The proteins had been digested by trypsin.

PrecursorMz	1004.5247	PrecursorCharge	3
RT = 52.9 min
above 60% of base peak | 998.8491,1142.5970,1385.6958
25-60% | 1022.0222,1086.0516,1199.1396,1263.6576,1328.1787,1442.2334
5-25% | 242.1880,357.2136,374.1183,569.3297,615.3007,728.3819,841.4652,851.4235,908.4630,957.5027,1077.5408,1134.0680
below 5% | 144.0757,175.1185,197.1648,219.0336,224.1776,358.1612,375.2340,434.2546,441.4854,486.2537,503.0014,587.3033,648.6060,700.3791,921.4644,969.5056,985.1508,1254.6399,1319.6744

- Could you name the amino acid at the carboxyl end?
  R (arginine).

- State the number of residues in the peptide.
  The peptide is 25 residues long.

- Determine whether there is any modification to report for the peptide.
  No, nothing to report.

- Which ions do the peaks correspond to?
  175.12: y1; 224.18: b2-H2O; 242.19: b2; 357.21: b3; 358.16: int IDE; 374.12: int DEE; 375.23: y3; 434.25: y7 2+; 486.25: b4; 569.33: y9 2+; 587.30: a5; 615.30: b5; 700.38: y11 2+; 728.38: b6; 841.47: b7; 851.42: y14 2+; 957.50: y16 2+; 998.85: precursor-NH3 3+; 1022.02: y17 2+; 1077.54: y18-NH3 2+; 1086.05: y18 2+; 1142.60: y19 2+; 1199.14: y20 2+; 1254.64: b21 2+; 1263.66: y21 2+; 1319.67: y22-NH3 2+; 1328.18: y22 2+; 1385.70: y23 2+; 1442.23: y24 2+

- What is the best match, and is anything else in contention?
  KIDEEILQEVINMGFDRNHLIESLR (confidence 0.99)

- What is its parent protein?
  SNF1-related protein kinase catalytic subunit alpha KIN10 (KIN10, Q38997), residues 292 to 316; the same sequence is also encoded elsewhere (other genes: 3).

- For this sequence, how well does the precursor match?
  m/z (calc) = 1004.5255; error = -0.8 ppm.

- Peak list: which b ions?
  b2, b3, b4, b5, b6, b7 and b21.